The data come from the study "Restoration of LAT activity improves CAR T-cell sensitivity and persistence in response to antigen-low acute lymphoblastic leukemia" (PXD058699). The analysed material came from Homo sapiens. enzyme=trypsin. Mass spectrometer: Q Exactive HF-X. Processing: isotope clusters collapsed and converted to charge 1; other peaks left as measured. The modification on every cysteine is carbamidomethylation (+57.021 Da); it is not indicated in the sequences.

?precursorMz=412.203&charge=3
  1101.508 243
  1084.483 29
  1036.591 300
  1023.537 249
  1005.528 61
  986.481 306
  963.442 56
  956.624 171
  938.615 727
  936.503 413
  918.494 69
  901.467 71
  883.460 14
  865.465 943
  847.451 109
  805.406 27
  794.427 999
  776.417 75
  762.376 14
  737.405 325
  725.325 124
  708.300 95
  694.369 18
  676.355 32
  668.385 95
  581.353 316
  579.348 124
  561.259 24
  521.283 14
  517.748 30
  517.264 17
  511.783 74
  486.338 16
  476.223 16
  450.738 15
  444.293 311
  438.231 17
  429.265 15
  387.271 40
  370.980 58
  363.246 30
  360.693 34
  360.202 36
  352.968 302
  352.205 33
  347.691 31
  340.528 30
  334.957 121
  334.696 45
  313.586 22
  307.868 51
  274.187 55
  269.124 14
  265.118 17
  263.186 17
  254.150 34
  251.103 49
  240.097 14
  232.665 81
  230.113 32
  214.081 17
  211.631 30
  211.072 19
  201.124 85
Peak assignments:
* 274.187 = y2 +VR
* 387.271 = y3 +L
* 444.293 = y4 +G
* 581.353 = y5 +H
* 668.385 = y6 +S
* 334.696 = y6++
* 963.442 = y9 +AGS[Phospho]
* 517.748 = y10++ +A
* 561.259 = y11++ +S
* 201.124 = b2 +LS
* 737.405 = y7-H3PO4
* 794.427 = y8-H3PO4
* 865.465 = y9-H3PO4
* 936.503 = y10-H3PO4
* 1023.537 = y11-H3PO4
* 254.150 = b3-H2O
* 230.113 = int(SAA)
First choice: LSAAGS[Phospho]SHGLVR (near certain)
Share of listed intensity explained: 52% | Cleavages seen: 8 of 11 | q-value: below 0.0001 | Protein match: Trinucleotide repeat-containing gene 6C protein (TNRC6C, Q9HCJ0) | Protein positions: 1862-1873 | Protein's organism: Homo sapiens